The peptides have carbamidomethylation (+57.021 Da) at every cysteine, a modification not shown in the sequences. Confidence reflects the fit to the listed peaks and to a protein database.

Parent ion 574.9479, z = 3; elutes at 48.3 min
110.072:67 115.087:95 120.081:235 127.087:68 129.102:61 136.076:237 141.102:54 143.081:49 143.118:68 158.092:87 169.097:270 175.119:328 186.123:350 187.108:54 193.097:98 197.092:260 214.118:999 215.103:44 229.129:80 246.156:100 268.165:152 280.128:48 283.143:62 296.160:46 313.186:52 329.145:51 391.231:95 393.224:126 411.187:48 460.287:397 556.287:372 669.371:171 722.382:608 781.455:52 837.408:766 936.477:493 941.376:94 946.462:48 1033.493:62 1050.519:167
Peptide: AAVM(ox)HEGDNLLYFAR (99%)
Bond coverage: 7 of 14 | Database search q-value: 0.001 | Measured neutral mass: 1721.822 Da | Residues the ladder does not order: V3-N9
Peak assignments: y4 (556.287), y1 (175.119), Y immonium (136.076), F immonium (120.081), y5 (669.371), y3 (393.224), y2 (246.156), a2 (115.087), b9 (941.376), y1-NH3 (158.092), y2-NH3 (229.129), H immonium (110.072), b2 (143.081)

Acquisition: Taxonomy: Synechococcus elongatus PCC 7942 = FACHB-805. The protein sample was treated with trypsin for digestion. Data were collected on Q Exactive.